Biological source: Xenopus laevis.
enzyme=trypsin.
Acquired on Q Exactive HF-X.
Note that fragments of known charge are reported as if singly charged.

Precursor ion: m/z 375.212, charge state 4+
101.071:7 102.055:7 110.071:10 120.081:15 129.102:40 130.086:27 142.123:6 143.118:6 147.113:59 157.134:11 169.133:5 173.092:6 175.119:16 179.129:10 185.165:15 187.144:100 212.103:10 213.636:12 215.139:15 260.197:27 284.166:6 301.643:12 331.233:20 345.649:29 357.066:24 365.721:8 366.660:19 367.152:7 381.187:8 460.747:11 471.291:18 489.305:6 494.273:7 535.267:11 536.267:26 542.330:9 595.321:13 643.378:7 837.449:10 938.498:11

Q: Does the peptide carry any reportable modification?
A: Nope.

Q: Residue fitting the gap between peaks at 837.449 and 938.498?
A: The match is threonine (T): gap 101.049, residue mass 101.048.

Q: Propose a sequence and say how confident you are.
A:
1. TIKDHLETAGTAIK	high

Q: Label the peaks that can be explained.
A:
187.144 → a2
147.113 → y1
129.102 → y1-18
130.086 → y1-17
260.197 → y2
331.233 → y3
471.291 → y5-18
215.139 → b2
595.321 → b5
460.747 → b8-18^2
938.498 → b8
837.449 → b7
110.071 → Imm-H
542.330 → y6-18
381.187 → int KDH
102.055 → Imm-E
494.273 → int IKDH
643.378 → y7-18
489.305 → y5
173.092 → int TA